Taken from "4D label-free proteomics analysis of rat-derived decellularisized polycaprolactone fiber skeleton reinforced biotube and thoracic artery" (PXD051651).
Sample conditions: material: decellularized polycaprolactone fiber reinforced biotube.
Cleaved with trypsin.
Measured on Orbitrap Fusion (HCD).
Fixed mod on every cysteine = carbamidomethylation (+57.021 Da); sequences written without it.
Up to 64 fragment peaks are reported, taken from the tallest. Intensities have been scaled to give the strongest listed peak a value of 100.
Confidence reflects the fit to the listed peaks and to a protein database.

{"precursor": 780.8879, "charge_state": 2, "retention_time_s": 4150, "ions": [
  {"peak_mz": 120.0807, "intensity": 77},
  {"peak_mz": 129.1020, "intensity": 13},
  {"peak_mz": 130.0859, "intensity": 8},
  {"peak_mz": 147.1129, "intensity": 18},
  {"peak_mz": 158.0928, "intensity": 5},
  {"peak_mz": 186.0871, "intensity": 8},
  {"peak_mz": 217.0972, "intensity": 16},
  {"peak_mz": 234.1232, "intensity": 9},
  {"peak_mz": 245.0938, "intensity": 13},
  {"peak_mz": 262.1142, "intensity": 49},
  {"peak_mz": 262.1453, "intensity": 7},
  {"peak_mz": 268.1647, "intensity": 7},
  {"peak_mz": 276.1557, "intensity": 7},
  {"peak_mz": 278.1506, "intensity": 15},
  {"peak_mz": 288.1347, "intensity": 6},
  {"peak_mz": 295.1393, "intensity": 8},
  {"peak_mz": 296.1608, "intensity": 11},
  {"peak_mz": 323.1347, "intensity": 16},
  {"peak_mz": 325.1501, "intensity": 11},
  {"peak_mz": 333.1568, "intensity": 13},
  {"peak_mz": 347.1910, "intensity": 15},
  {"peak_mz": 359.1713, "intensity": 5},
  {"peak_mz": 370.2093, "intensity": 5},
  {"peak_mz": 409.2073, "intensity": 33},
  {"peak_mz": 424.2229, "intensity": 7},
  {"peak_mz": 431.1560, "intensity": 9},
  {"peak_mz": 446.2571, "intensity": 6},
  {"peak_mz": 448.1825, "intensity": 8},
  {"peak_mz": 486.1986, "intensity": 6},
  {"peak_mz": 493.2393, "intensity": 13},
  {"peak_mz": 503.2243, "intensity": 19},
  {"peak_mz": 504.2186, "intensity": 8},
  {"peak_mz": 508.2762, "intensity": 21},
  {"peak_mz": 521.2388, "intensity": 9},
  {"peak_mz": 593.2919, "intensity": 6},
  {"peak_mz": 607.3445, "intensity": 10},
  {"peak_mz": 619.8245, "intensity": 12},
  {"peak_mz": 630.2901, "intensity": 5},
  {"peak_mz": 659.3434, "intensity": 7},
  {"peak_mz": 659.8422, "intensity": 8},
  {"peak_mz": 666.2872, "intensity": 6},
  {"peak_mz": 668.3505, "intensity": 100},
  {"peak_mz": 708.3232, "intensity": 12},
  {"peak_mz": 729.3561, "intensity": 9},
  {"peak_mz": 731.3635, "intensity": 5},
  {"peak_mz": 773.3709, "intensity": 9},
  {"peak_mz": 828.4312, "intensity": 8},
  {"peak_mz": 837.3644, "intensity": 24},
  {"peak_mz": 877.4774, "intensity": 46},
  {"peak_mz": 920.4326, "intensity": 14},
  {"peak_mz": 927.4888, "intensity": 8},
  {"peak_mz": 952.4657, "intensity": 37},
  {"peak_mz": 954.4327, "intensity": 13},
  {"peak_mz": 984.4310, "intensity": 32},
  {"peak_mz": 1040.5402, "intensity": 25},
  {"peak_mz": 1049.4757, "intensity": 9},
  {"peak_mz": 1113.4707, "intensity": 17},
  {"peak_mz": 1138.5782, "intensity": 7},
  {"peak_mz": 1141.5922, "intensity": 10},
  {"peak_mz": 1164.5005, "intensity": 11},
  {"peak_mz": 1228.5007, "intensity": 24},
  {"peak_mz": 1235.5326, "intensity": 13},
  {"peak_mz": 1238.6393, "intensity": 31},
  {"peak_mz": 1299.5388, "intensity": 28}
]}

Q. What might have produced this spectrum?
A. [Gln->pyro-Glu]-QNPPTYGNVVVFDK
Confidence: 99%

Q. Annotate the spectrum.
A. 668.3505 = y12++ | 120.0807 = imm(F) | 877.4774 = y8 | 409.2073 = y3 | 1238.6393 = y11 | 1040.5402 = y9 | 508.2762 = y4 | 503.2243 = b5-H2O | 147.1129 = y1 | 323.1347 = b3 | 278.1506 = int(PPT-H2O) | 129.1020 = y1-H2O | 954.4327 = b9 | 493.2393 = a5 | 619.8245 = y11++ | 296.1608 = int(PPT) | 1141.5922 = y10 | 607.3445 = y5 | 521.2388 = b5 | 295.1393 = a3 | 130.0859 = y1-NH3 | 659.8422 = y12-NH3++ | 659.3434 = y12-H2O++ | 666.2872 = b6-H2O | 370.2093 = int(GNVV) | 630.2901 = int(PPTYGN)
Probable co-eluting peptide: FNADEFEDM[Oxidation]VAEK (2+, m/z 780.83): 276.1557 = y2 | 333.1568 = b3 | 347.1910 = y3 | 446.2571 = y4 | 448.1825 = b4 | 593.2919 = y5 | 708.3232 = y6 | 837.3644 = y7 | 984.4310 = y8 | 1113.4707 = y9 | 1228.5007 = y10 | 1299.5388 = y11